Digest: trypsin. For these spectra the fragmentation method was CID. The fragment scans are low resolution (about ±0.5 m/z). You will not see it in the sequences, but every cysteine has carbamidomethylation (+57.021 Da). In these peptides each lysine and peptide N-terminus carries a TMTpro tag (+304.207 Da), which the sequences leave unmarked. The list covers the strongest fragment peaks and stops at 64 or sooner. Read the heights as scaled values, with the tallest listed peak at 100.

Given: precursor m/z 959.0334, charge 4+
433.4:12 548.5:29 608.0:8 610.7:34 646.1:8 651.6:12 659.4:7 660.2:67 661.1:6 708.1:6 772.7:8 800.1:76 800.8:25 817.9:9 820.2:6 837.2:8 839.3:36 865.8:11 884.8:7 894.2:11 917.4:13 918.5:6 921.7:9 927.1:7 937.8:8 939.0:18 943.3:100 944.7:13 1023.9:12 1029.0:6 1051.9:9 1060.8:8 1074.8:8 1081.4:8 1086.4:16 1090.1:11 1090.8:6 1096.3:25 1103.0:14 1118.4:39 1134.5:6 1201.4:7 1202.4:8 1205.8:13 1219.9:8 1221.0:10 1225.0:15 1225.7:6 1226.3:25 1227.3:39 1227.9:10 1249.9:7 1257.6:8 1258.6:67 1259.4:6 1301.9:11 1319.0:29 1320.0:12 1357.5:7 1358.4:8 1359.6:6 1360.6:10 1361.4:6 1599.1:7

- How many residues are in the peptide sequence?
  It has 23 residues.

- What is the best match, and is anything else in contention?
  QKPQEVPQENGM(ox)EDPSISFSKPK 99%

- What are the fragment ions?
  548.5 = y2 | 608.0 = y5^2 | 610.7 = b5^2 | 651.6 = y6^2 | 660.2 = b6^2 | 708.1 = y7^2 | 772.7 = b8^2 | 800.1 = y9^2 | 837.2 = b9^2 | 839.3 = y17^3 | 865.8 = b2 | 894.2 = b10^2 | 944.7 = b3-H2O | 1051.9 = b13-H2O^2 | 1060.8 = b13^2 | 1081.4 = y14^2 | 1090.8 = b4 | 1096.3 = b21^3 | 1118.4 = b14^2 | 1134.5 = y22^3 | 1219.9 = b5 | 1258.6 = y17^2 | 1301.9 = y6 | 1319.0 = b6 | 1320.0 = b6 13C | 1599.1 = y9

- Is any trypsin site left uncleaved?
  Count: 0.

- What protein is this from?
  Nucleolar protein 56 (NOP56, O00567), residues 485 to 507.